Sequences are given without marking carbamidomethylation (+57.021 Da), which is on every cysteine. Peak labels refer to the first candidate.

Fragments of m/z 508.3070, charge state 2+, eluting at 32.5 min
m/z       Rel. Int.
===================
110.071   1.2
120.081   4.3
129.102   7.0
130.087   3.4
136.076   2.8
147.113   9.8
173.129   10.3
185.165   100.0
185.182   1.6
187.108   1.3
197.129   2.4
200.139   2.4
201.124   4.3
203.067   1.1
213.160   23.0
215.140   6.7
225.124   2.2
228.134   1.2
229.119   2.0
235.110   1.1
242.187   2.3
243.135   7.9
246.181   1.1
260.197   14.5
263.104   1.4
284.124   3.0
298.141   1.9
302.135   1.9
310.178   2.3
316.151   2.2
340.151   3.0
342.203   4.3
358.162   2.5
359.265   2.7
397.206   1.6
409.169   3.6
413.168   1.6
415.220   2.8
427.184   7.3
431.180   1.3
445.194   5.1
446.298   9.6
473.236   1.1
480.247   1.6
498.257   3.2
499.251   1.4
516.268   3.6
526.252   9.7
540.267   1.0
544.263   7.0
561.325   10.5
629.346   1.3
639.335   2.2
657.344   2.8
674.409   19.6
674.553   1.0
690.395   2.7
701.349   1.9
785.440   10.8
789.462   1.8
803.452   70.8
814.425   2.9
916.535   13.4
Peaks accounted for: 185.165 a2, 803.452 y7, 213.160 b2, 674.409 y6, 260.197 y2, 916.535 y8, 785.440 y7-H2O, 561.325 y5, 147.113 y1, 446.298 y4, 243.135 int. IE, 129.102 y1-H2O, 215.140 y4-NH3²⁺, 445.194 int. ELDS, 342.203 b3, 201.124 int. LD-CO, 130.087 y1-NH3, 340.151 int. ELD-H2O, 284.124 int. DSV-H2O, 415.220 int. LDSV, 657.344 b6, 359.265 y3, 358.162 int. ELD, 242.187 y2-H2O, 225.124 int. IE-H2O, 316.151 int. LDS, 639.335 b6-H2O, 229.119 int. LD, 298.141 int. LDS-H2O, 302.135 int. DSV, 187.108 int. SV, 203.067 int. DS
Interpretation: VIELDSVLK
How sure: high, 99%
Modifications: none
Chemical formula: C46H82N10O15
Error: +3.3 ppm
Backbone bonds with an ion: 8 of 8
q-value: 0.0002
Measured neutral mass: 1014.599 Da
Residues whose order the peaks leave open: none

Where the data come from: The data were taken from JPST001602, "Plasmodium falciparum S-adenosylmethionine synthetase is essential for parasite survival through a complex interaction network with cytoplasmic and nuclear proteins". Conditions of this sample: organism: Plasmodium falciparum; strain: NF54; extract: streptavidin pull-down of biotinylated proteins; method: nanoLC-MS/MS Orbitrap Exploris 480 DDA positive mode. Digestion of the proteins employed trypsin. The experiment used HCD for fragmentation.